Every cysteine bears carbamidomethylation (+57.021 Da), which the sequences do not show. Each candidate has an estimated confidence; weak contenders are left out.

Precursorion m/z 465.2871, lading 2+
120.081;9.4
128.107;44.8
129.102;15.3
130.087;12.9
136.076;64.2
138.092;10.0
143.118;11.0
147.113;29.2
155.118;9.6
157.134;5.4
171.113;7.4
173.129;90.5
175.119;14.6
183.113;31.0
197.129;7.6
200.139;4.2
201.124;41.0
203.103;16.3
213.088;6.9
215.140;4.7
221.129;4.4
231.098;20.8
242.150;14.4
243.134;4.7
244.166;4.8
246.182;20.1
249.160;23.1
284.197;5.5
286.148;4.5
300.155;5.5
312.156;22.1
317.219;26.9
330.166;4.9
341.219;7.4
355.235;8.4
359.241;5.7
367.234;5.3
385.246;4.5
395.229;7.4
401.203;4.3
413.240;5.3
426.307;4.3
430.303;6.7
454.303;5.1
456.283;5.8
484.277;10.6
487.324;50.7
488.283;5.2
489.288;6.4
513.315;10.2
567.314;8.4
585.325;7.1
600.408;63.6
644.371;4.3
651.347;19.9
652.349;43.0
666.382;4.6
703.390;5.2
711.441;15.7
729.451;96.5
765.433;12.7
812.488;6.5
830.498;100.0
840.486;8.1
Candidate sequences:
* VTELGLAVK, 99%
PTMs: none
Chemical formula: C42H76N10O13
Mass error: +0.3 ppm
Cleavages seen: 8 of 8
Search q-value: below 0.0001
Protein match: Rootletin (CROCC, Q5TZA2)
Protein's organism: Homo sapiens
Precursor neutral mass: 928.560 Da
Residues the ladder does not order: none
Explained peaks: 147.113 [y(1)] | 246.182 [y(2)] | 317.219 [y(3)] | 430.303 [y(4)] | 487.324 [y(5)] | 244.166 [y(5)^2+] | 600.408 [y(6)] | 729.451 [y(7)] | 830.498 [y(8)] | 201.124 [b(2)] | 330.166 [b(3)] | 129.102 [y(1)-H2O] | 130.087 [y(1)-NH3] | 711.441 [y(7)-H2O] | 812.488 [y(8)-H2O] | 183.113 [b(2)-H2O] | 312.156 [b(3)-H2O] | 666.382 [b(7)-H2O] | 173.129 [a(2)] | 456.283 [precursor-H2O^2+] | 143.118 [int LG-CO] | 171.113 [int LG] | 203.103 [int TE-CO] | 213.088 [int TE-H2O] | 215.140 [int EL-CO] | 231.098 [int TE] | 242.150 [int GLA] | 243.134 [int EL] | 284.197 [int LGL] | 300.155 [int ELG] | 341.219 [int GLAV] | 355.235 [int LGLA] | 401.203 [int TELG] | 413.240 [int ELGL]

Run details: The sample is from Homo sapiens. Digestion protease: trypsin. Fragmentation: HCD; instrument: Orbitrap Exploris 480.